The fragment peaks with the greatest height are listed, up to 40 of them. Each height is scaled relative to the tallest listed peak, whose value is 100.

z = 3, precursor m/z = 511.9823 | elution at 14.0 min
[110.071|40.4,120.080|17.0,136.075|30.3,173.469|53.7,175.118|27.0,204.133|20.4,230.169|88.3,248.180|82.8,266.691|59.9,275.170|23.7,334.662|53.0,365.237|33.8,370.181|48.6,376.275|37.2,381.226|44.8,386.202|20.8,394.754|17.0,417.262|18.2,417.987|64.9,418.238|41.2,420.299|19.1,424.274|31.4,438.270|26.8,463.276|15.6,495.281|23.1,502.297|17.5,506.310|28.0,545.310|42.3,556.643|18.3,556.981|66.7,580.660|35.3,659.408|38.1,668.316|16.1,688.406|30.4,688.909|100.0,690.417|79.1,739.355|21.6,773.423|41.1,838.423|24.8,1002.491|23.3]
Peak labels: tag ion (230.169), y3 (659.408), y1 (376.275), precursor-NH3^3+ (506.310), b4^2+ (438.270), b3^2+ (394.754)
Peptide: (tmt)-K(tmt)SNSPWK(tmt)
Posterior probability: 0.90
Modifications: a TMT 6/10/11-plex tag on the N-terminus, a TMT 6/10/11-plex tag on K1 and a TMT 6/10/11-plex tag on K7; Calculated monoisotopic mass: 1532.9283 Da; Share of listed intensity explained: 15%; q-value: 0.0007; Source protein: Nucleoporin NUP152 (NUP152, G0SDP9); Observed mass: 1532.925 Da

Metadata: Material from Thermochaetoides thermophila was analysed. Sample details: strain: CGMCC 3.17990; material: mycelium; medium: CCM medium; time: 3 days growth; temperature: 30, 50 and 55 °C mixed in one TMT set; fraction: 11. Enzymatic digestion was performed using trypsin. Instrument: Q Exactive Plus, HCD.